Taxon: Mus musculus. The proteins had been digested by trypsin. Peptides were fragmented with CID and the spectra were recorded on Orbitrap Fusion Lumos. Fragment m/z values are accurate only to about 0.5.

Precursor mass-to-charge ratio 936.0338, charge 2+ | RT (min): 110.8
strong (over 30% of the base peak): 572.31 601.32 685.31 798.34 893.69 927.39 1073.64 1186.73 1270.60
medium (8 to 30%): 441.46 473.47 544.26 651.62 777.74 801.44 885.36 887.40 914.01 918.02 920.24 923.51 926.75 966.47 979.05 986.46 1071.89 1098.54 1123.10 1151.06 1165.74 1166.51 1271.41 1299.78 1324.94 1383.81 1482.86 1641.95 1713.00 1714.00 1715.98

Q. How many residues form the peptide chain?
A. A total of 15 residues.

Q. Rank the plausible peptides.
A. [+229.1629]-PNMIISVNGDLVTIR (firm)

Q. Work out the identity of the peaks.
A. 601.32 -> y5; 887.40 -> y8; 986.46 -> y9; 1073.64 -> y10; 1186.73 -> y11; 1299.78 -> y12; 572.31 -> b3; 685.31 -> b4; 798.34 -> b5; 885.36 -> b6; 1098.54 -> b8; 1270.60 -> b10; 1383.81 -> b11; 1482.86 -> b12; 966.47 -> b7-H2O; 544.26 -> a3; 927.39 -> parent-H2O++; 1271.41 -> b10 iso1

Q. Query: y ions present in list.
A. y5, y8, y9, y10, y11 and y12.

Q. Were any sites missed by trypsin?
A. None.

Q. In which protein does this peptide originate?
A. Fatty acid-binding protein, adipocyte (Fabp4, P04117), residues 39 to 53.